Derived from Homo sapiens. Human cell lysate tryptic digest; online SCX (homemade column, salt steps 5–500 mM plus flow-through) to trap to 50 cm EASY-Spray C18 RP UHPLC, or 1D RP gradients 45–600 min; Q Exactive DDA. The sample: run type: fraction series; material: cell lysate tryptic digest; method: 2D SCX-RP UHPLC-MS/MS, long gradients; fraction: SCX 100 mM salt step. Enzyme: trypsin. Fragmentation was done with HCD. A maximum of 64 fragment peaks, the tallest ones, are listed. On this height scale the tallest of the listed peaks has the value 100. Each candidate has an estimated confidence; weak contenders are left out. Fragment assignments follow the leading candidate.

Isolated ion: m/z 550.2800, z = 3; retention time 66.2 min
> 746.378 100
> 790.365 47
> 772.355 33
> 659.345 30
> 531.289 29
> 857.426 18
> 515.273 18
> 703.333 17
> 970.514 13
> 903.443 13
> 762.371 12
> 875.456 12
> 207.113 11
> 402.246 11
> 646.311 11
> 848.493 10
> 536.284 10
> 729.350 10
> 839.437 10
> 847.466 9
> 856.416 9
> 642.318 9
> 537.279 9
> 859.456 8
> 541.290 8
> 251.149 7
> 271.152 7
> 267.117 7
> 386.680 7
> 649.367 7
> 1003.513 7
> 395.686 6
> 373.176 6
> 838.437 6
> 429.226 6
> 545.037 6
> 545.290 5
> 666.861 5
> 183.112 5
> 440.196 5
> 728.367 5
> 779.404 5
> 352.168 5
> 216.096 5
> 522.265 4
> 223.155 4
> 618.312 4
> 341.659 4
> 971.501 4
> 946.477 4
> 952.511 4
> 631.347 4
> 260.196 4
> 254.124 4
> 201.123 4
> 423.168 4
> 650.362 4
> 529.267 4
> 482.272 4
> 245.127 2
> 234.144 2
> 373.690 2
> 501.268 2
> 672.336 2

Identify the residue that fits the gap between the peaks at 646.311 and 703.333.
Gap: 57.022 | Match: glycine (G) | Residue mass: 57.021

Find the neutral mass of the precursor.
1647.818 Da; that is (m/z − 1.00728) times 3.

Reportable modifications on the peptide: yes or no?
Yes. Reportable: deamidation on Q11.

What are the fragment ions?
[(183.112, "internal SI-H2O"), (201.123, "internal SI"), (216.096, "internal SQ"), (245.127, "internal PF"), (254.124, "b2-NH3"), (271.152, "b2"), (352.168, "b6++"), (373.690, "y6++"), (386.680, "b7-H2O++"), (395.686, "b7++"), (402.246, "y3"), (423.168, "internal FMGS"), (515.273, "b4"), (531.289, "y4"), (618.312, "a5"), (642.318, "y5-NH3"), (646.311, "b5"), (659.345, "y5"), (703.333, "b6"), (728.367, "y6-H2O"), (729.350, "y6-NH3"), (746.378, "y6"), (762.371, "a7"), (772.355, "b7-H2O"), (790.365, "b7"), (859.456, "y7"), (875.456, "a8"), (903.443, "b8"), (1003.513, "y9")]

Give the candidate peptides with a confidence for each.
#1 NRPFMGSISQQ(+0.98)NIR, very likely, 95%

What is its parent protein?
PIH1 domain-containing protein 1 (PIH1D1, Q9NWS0), residues 167 to 180.

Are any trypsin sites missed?
None.